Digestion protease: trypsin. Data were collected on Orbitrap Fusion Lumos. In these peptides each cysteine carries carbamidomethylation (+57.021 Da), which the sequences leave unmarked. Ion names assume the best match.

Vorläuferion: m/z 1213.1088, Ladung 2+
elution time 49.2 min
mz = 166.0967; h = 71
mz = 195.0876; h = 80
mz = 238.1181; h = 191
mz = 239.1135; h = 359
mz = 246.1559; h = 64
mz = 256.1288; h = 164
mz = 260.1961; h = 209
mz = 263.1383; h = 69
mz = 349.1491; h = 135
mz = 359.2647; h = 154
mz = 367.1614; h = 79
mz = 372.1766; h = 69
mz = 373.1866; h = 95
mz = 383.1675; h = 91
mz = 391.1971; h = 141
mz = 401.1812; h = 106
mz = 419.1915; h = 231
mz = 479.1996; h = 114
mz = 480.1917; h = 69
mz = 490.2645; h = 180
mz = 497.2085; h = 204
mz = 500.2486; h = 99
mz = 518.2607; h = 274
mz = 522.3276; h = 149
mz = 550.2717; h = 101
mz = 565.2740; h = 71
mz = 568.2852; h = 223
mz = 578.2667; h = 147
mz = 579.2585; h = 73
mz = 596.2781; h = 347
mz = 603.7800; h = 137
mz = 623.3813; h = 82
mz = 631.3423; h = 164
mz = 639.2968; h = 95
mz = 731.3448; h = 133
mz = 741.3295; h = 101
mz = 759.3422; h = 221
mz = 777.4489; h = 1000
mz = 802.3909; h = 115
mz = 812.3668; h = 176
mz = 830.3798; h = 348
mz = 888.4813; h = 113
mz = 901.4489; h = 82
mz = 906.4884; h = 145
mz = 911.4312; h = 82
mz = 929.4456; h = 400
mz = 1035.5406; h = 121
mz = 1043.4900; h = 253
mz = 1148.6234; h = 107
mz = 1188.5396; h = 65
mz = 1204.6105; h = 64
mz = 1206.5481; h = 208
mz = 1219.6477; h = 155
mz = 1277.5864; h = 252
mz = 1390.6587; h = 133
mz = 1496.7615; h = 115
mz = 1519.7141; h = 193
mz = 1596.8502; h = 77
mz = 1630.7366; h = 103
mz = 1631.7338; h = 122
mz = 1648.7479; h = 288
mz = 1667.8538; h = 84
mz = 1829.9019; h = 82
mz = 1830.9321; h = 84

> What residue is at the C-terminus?
That is lysine (K).

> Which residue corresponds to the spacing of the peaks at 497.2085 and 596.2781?
Gap of 99.0696 observed, consistent with residue mass 99.0684 for valine (V).

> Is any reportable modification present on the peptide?
No, nothing to report.

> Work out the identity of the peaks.
y2 at 260.1961, y8 at 906.4884, y9 at 1035.5406, y10 at 1148.6234, y11 at 1219.6477, y13 at 1496.7615, b2 at 239.1135, b4 at 383.1675, b5 at 497.2085, b6 at 596.2781, b7 at 759.3422, b8 at 830.3798, b9 at 929.4456, b10 at 1043.4900, b11 at 1206.5481, b11^2 at 603.7800, b12 at 1277.5864, b12^2 at 639.2968, b13 at 1390.6587, b14 at 1519.7141, y8-H2O at 888.4813, b5-H2O at 479.1996, b6-H2O at 578.2667, b7-H2O at 741.3295, b8-H2O at 812.3668, b9-H2O at 911.4312, b11-H2O at 1188.5396, a6 at 568.2852, a7 at 731.3448, a9 at 901.4489, int PGT-H2O at 238.1181, int PGT at 256.1288, int VY at 263.1383, int NYA at 349.1491, int PGTY at 419.1915

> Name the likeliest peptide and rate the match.
HTGSNVYAVNYALEDPGTYILK
Assignment confidence: firm
Not ruled out: none found

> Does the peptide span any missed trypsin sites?
Zero missed sites.

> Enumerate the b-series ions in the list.
b2, b4, b5, b6, b7, b8, b9, b10, b11, b12, b13 and b14.

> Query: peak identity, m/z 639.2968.
The peak at m/z 639.2968 is b12^2: the first 12 residues (HTGSNVYAVNYA), charge 2+.